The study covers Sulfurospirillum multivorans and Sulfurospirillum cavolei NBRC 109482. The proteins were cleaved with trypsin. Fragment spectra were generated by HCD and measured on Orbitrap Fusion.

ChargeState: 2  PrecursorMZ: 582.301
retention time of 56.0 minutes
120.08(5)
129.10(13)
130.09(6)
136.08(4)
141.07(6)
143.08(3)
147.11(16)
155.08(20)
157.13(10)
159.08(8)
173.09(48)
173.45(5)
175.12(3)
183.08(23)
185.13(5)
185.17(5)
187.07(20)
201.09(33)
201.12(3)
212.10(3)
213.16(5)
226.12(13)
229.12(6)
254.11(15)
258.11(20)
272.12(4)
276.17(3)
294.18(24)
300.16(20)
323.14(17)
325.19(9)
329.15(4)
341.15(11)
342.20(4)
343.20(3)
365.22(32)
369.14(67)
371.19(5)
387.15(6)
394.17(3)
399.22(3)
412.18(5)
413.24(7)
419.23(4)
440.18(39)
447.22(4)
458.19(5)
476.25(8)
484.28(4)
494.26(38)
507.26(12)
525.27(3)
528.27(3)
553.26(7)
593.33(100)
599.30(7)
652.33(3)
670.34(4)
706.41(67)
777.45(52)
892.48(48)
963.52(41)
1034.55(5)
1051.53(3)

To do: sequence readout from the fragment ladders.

With a charge of 2+, the precursor at m/z 582.301 amounts to 1162.587 Da as a neutral molecule.

y series, read from the C-terminus, beginning at water plus a proton (19.018):
y1 147.11: +128.09 = K
y2 294.18: +147.07 = F
y3 365.22: +71.04 = A
y4 494.26: +129.04 = E
y5 593.33: +99.07 = V
y6 706.41: +113.08 = L/I
y7 777.45: +71.04 = A
y8 892.48: +115.03 = D
y9 963.52: +71.04 = A
y10 1034.55: +71.03 = A
Between the last y ion and the whole peptide (MH+): 129.04 = E

b series, N-terminal end first, starting from the mass of a proton (1.007):
b2 201.09: +200.08 = possibly A + E (order not shown)
b3 272.12: +71.03 = A
b4 387.15: +115.03 = D
b5 458.19: +71.04 = A
b7 670.34: +212.15 = possibly L/I + V (order not shown)

Spectrum assigned to EAADAIVEAFK (calc. 1162.587 Da). The ladders do not distinguish L from I.

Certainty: 0.99
Peak identities:
y5 593.33
b4-H2O 369.14
y6 706.41
y7 777.45
a2 173.09
y8 892.48
y9 963.52
b5-H2O 440.18
y4 494.26
b2 201.09
y3 365.22
y2 294.18
b2-H2O 183.08
int. AD 187.07
int. DAI 300.16
int. AAD 258.11
y1 147.11
b3-H2O 254.11
y1-H2O 129.10
int. AI-CO 157.13
int. AD-CO 159.08
y4-H2O 476.25
int. AIVE 413.24
b6-H2O 553.26
y1-NH3 130.09
b4 387.15
int. VE 229.12
int. AI 185.13
int. ADAI 371.19
imm(F) 120.08
y10 1034.55
int. IV-CO 185.17
int. IV 213.16
b5 458.19
b3 272.12
int. VEAF 447.22
int. AADA 329.15
b7 670.34
int. IVE 342.20
int. VE-CO 201.12
y2-H2O 276.17
int. AA 143.08
int. DAIV 399.22
b7-H2O 652.33